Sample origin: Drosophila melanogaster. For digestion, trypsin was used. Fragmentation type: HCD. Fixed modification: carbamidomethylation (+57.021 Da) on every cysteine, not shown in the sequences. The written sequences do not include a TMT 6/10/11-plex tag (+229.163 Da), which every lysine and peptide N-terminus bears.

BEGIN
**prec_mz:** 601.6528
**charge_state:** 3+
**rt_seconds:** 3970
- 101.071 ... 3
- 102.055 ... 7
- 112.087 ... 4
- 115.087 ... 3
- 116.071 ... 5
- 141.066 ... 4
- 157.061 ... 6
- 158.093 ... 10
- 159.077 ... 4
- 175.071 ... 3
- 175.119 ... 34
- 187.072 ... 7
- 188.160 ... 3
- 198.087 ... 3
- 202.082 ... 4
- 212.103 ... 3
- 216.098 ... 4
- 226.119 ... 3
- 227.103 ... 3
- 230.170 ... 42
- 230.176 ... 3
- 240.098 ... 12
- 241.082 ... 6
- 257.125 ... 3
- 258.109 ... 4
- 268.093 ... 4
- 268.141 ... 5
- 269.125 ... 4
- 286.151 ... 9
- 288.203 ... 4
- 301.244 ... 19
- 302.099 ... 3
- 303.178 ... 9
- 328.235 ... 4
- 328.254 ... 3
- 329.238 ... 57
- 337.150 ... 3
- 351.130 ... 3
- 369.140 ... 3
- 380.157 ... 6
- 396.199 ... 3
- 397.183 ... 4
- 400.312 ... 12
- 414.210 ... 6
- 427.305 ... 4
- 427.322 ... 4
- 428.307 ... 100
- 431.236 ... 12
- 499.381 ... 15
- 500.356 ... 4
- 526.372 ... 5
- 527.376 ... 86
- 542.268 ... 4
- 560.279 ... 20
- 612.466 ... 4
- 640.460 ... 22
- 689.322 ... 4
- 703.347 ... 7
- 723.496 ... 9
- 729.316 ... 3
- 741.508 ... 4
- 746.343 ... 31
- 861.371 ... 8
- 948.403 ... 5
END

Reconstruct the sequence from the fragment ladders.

For precursor m/z 601.6528 and charge 3+: neutral mass 1801.937 Da.

The y series is read from the C-terminus and starts from water plus a proton (19.018):
y1 175.119: +156.101 = R
y2 303.178: +128.059 = Q
y3 431.236: +128.058 = Q
y4 560.279: +129.043 = E
y5 689.322: +129.043 = E
y6 746.343: +57.021 = G
y7 861.371: +115.028 = D
y8 948.403: +87.032 = S
Spacing between the final y ion and MH+: 854.54 = residues left unassigned

b ions read from the N-terminal end; the starting point is a proton (1.007):
b1 329.238: +328.231 = V with the terminal +229.16
b2 428.307: +99.069 = V
b3 527.376: +99.069 = V
b4 640.460: +113.084 = L/I
b5 741.508: +101.048 = T

Given the precursor mass, the b ion at 741.508 and the y ion at 948.403 break bonds that are 114.04 apart: N

So the match is VVVLTNSDGEEQQR, and its mass works out to 1801.937 Da. The mass differences alone cannot distinguish L from I.

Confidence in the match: 0.99
Assignments:
428.307  b2
527.376  b3
329.238  b1
230.170  tag ion
175.119  y1
746.343  y6
640.460  b4
560.279  y4
301.244  a1
499.381  a3
240.098  internal-EQ-H2O
431.236  y3
400.312  a2
158.093  y1-NH3
286.151  y2-NH3
303.178  y2
723.496  b5-H2O
861.371  y7
187.072  internal-GE
102.055  immonium E
414.210  y3-NH3
948.403  y8
689.322  y5
112.087  immonium R-NH3
258.109  internal-EQ
542.268  y4-H2O
216.098  internal-TN
612.466  a4
202.082  internal-NS
741.508  b5
159.077  internal-GE-CO
257.125  internal-QQ
729.316  y6-NH3
302.099  internal-DGE
101.071  immonium Q
198.087  internal-TN-H2O